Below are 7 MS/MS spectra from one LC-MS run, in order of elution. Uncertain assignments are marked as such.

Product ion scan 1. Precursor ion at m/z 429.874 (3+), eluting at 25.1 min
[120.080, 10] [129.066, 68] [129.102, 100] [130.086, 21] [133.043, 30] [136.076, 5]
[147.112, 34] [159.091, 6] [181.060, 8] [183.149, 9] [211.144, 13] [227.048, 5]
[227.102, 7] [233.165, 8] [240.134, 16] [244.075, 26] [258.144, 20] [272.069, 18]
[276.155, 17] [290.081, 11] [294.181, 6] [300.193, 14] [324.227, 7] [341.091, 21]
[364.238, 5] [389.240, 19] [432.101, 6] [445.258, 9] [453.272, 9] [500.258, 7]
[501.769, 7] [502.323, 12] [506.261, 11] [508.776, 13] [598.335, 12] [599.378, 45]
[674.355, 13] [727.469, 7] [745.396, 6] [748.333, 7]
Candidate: (pyro)-EC(cam)C(cam)EKPLLEK
Confidence in the match: 0.75
Identified fragments: 129.102 = y1-H2O, 599.378 = y5, 147.112 = y1, 133.043 = Imm-C(cam), 244.075 = a2, 130.086 = y1-NH3, 258.144 = y2-H2O, 389.240 = y3, 272.069 = b2, 276.155 = y2, 300.193 = y5^2+, 508.776 = y8^2+, 502.323 = y4, 453.272 = internal PLLE, 324.227 = internal PLL, 500.258 = y8-NH3^2+, 727.469 = y6, 432.101 = b3, 364.238 = y6^2+

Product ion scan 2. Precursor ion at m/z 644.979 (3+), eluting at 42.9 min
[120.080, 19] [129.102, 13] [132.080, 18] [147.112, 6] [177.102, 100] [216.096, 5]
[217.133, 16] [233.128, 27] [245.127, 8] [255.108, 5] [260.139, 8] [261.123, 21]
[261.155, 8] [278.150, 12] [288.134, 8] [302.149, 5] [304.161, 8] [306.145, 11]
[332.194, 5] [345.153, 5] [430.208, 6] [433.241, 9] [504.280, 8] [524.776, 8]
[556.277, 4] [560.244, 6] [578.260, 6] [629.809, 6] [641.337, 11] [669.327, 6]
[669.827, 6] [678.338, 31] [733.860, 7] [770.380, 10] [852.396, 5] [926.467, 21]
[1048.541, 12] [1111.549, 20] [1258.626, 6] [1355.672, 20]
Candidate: (cam)-FTGSQPFGQGVEHATANK
Confidence in the match: 0.70
Identified fragments: 177.102 = a1, 678.338 = y13^2+, 926.467 = y9, 1355.672 = y13, 1111.549 = y11, 120.080 = Imm-F, 217.133 = internal PF-CO, 129.102 = y1-H2O, 278.150 = a2, 641.337 = y6, 306.145 = b2, 770.380 = y7, 433.241 = y4, 504.280 = y5, 261.155 = y2, 245.127 = internal PF, 288.134 = b2-H2O, 733.860 = y14-NH3^2+, 669.827 = y13-NH3^2+, 147.112 = y1, 578.260 = b5, 1258.626 = y12, 430.208 = internal QPFG, 629.809 = y12^2+, 669.327 = y13-H2O^2+, 560.244 = b5-H2O, 345.153 = b3-H2O, 302.149 = internal PFG, 332.194 = y3, 216.096 = internal SQ, 556.277 = y11^2+

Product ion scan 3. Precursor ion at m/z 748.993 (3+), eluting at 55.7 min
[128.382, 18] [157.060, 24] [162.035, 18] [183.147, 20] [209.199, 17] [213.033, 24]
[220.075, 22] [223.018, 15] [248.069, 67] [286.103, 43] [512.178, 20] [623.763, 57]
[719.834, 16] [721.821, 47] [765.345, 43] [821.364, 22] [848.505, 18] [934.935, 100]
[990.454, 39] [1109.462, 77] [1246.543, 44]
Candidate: SC(cam)EPLESPVHGSMDC(cam)SPSLR
Confidence in the match: 0.90
Modified residues: carbamidomethylation on C2 and carbamidomethylation on C15 | Elemental formula: C90H145N27O34S3 | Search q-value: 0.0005 | Source protein: P-selectin (SELP, P16109) | Specificity: one end was not made by the enzyme | Residues the ladder does not order: S1-C2, P4-E6, P8-V9, G11-R20
Identified fragments: 934.935 = y17^2+, 1109.462 = y10, 248.069 = b2, 623.763 = y11^2+, 721.821 = y13^2+, 1246.543 = y11, 765.345 = y14^2+, 990.454 = y18-H2O^2+, 220.075 = a2, 821.364 = y15-NH3^2+

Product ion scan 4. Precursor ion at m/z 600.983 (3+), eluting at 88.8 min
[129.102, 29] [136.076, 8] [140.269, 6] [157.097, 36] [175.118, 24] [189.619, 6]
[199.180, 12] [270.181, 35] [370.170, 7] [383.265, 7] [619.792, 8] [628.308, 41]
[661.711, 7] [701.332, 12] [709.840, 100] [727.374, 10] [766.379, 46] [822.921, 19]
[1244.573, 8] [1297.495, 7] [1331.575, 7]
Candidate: (carb)-LLIYGNSNRPSGVPDR
Confidence in the match: 0.40
Identified fragments: 709.840 = y13^2+, 766.379 = y14^2+, 628.308 = y12^2+, 157.097 = b1, 270.181 = b2, 129.102 = a1, 175.118 = y1, 822.921 = y15^2+, 701.332 = y13-NH3^2+, 727.374 = y7, 619.792 = y12-NH3^2+, 136.076 = Imm-Y, 383.265 = b3, 370.170 = y3-NH3

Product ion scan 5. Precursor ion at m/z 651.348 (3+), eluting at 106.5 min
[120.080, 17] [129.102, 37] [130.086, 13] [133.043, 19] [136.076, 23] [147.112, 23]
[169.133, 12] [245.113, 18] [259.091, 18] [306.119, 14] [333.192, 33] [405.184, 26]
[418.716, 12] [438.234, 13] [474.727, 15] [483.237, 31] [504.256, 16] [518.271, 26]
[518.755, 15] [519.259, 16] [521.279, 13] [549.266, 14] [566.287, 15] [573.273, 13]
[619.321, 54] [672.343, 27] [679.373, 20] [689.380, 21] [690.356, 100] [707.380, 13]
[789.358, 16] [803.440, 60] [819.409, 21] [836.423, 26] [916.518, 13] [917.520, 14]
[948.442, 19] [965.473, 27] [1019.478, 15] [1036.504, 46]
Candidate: QH(cam)VVSVEEALLATGQWK
Confidence in the match: 0.70
Identified fragments: 690.356 = y6, 803.440 = y7, 619.321 = y5, 1036.504 = b9, 129.102 = y1-H2O, 333.192 = y2, 483.237 = b8^2+, 965.473 = b8, 672.343 = y6-H2O, 836.423 = b7, 518.271 = y4, 405.184 = b3-NH3, 147.112 = y1, 948.442 = b8-NH3, 259.091 = internal EE, 519.259 = b9^2+ 13C, 504.256 = b4-NH3, 566.287 = b10-H2O^2+, 518.755 = b9^2+, 474.727 = b8-NH3^2+, 1019.478 = b9-NH3, 306.119 = b2-NH3, 917.520 = y8 13C, 130.086 = y1-NH3, 707.380 = b6, 521.279 = b4, 916.518 = y8, 418.716 = b7^2+

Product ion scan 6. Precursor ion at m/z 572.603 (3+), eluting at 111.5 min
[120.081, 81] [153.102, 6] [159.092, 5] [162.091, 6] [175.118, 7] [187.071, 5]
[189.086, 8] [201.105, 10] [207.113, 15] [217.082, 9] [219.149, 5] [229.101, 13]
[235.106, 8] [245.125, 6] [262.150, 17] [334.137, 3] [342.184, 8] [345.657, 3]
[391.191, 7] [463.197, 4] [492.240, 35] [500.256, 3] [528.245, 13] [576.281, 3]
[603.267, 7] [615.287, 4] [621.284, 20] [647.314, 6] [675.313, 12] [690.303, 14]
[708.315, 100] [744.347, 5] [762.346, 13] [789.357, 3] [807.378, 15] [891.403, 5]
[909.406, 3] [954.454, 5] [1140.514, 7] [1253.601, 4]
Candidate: FSPMLGEFVSETESR
Confidence in the match: 0.99
Modified residues: none | Elemental formula: C75H114N18O26S | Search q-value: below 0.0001 | Source protein: Fibrinogen alpha chain (FGA, P02671) | Specificity: one end was not made by the enzyme | Residues the ladder does not order: F1-S2, P3-M4, G6-E7
Identified fragments: 708.315 = y6, 120.081 = Imm-F, 492.240 = y4, 621.284 = y5, 262.150 = y2, 807.378 = y7, 207.113 = a2, 690.303 = y6-H2O, 762.346 = b7, 528.245 = internal PMLGE, 229.101 = internal PM, 675.313 = internal PMLGEF, 201.105 = internal PM-CO, 217.082 = internal SE, 235.106 = b2, 342.184 = internal PML, 189.086 = internal SE-CO, 391.191 = y3, 603.267 = y5-H2O, 175.118 = y1, 1140.514 = y10, 245.125 = y2-NH3, 954.454 = y8, 744.347 = b7-H2O, 891.403 = b8-H2O, 187.071 = internal GE, 463.197 = b4, 1253.601 = y11, 615.287 = b6-H2O, 576.281 = b5, 909.406 = b8, 345.657 = y6-H2O^2+, 334.137 = internal GEF

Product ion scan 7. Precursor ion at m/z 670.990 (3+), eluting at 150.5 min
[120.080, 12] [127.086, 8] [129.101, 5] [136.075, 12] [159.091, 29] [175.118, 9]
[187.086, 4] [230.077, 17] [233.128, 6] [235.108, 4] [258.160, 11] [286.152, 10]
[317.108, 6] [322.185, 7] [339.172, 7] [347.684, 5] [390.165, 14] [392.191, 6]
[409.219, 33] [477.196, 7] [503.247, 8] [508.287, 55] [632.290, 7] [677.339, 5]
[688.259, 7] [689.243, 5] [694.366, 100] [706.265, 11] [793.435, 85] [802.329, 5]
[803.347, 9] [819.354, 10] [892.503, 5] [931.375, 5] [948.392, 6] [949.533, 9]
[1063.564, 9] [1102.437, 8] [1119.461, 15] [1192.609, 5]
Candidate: NN(deam)SPYEIENGVVWVSFR
Confidence in the match: 0.60
Next best: N(deam)NSPYEIENGVVWVSFR 0.35
Source protein: Fibrinogen alpha chain (FGA, P02671)
Identified fragments (top candidate): 694.366 = y5, 793.435 = y6, 508.287 = y4, 409.219 = y3, 159.091 = Imm-W, 230.077 = b2, 1119.461 = b10, 390.165 = internal PYE, 120.080 = Imm-F, 136.075 = Imm-Y, 706.265 = b6, 819.354 = b7, 175.118 = y1, 949.533 = y8, 1063.564 = y9, 503.247 = internal PYEI, 1102.437 = b10-NH3, 339.172 = y5-NH3^2+, 688.259 = b6-H2O, 477.196 = internal SPYE, 322.185 = y2, 632.290 = internal PYEIE, 948.392 = b8, 317.108 = b3, 392.191 = y3-NH3, 689.243 = b6-NH3, 1192.609 = y10, 892.503 = y7, 931.375 = b8-NH3, 677.339 = y5-NH3, 802.329 = b7-NH3, 347.684 = y5^2+, 235.108 = internal SF

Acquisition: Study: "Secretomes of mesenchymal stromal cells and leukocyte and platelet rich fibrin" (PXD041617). Sample from Homo sapiens. Conditions of this sample: material: L-PRF conditioned medium; extract: conditioned medium, 3 kDa ultrafiltration. The protease here was trypsin. Fragmentation by HCD; spectra measured on LTQ Orbitrap Elite.